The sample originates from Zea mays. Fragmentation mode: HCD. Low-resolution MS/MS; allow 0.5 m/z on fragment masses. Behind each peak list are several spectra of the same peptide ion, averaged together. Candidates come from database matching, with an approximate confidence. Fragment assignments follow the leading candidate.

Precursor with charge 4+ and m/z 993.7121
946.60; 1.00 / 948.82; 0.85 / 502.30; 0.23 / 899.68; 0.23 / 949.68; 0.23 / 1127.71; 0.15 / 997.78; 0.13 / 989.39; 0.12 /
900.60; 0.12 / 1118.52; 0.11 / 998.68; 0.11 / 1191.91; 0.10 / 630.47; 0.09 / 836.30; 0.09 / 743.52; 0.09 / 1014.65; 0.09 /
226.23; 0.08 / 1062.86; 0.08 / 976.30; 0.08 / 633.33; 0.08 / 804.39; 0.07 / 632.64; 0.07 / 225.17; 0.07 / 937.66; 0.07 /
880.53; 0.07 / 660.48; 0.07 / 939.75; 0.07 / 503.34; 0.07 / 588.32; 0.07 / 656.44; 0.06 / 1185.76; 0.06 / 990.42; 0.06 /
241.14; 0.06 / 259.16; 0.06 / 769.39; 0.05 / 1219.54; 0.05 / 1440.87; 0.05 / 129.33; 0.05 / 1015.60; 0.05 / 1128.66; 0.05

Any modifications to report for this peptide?
Nope.

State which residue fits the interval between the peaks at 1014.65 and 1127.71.
That is a gap of 113.06, so it matches leucine or isoleucine (L/I) (residue mass 113.08).

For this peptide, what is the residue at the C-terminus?
Arginine [R].

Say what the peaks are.
502.30 = y(4) | 630.47 = y(5) | 743.52 = y(6) | 899.68 = y(8) | 1014.65 = y(9) | 1127.71 = y(10) | 1440.87 = y(13) | 836.30 = y(15)++ | 948.82 = y(17)++ | 1062.86 = y(19)++ | 1191.91 = y(21)++ | 880.53 = y(23)+++ | 225.17 = b(2) | 588.32 = b(5) | 804.39 = b(7) | 1118.52 = b(10) | 1219.54 = b(11) | 939.75 = y(17)-H2O++ | 946.60 = y(25)-H2O+++ or y(25)-NH3+++ | 503.34 = y(4) 13C | 900.60 = y(8) 13C | 1015.60 = y(9) 13C | 1128.66 = y(10) 13C

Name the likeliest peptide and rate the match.
SHSFETDGQETDQQEEEVPQTEAELLDGVLKPTER
Reliability: 0.99